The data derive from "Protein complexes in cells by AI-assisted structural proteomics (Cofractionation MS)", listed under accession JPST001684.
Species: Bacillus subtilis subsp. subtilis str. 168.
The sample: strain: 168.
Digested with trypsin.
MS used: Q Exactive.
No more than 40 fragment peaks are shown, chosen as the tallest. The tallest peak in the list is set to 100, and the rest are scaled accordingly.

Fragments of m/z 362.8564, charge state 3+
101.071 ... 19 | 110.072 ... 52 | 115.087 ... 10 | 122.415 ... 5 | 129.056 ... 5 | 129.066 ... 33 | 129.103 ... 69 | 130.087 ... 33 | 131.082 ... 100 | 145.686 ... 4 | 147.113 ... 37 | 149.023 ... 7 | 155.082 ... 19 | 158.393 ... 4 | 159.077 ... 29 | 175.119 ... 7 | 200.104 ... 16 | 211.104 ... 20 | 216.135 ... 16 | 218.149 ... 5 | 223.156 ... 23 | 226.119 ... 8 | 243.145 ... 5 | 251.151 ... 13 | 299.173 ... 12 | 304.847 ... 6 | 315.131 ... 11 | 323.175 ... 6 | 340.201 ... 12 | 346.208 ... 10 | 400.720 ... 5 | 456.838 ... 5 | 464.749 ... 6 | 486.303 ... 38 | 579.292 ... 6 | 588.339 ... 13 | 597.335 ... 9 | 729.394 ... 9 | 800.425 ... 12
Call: SAGAADQPNKK - secure
Mods: none
Calculated mass: 1085.5465 Da
Share of listed intensity explained: 66%
Backbone bonds with an ion: 5 of 10
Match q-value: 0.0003
Protein: Lipoamide acyltransferase component of branched-chain alpha-keto acid dehydrogenase complex (bfmBB, P37942)
What each peak is:
* 101.07 = immonium Q
* 129.07 = internal AG
* 129.10 = y(1)-H2O
* 130.09 = y(1)-NH3
* 131.08 = a(2)
* 147.11 = y(1)
* 159.08 = b(2)
* 200.10 = internal AGA
* 226.12 = internal QP
* 243.15 = internal NK
* 299.17 = y(5)-NH3 2+
* 315.13 = internal ADQ
* 340.20 = internal PNK
* 400.72 = y(7) 2+
* 464.75 = y(9) 2+
* 486.30 = y(4)
* 597.34 = y(5)-NH3
* 729.39 = y(6)
* 800.43 = y(7)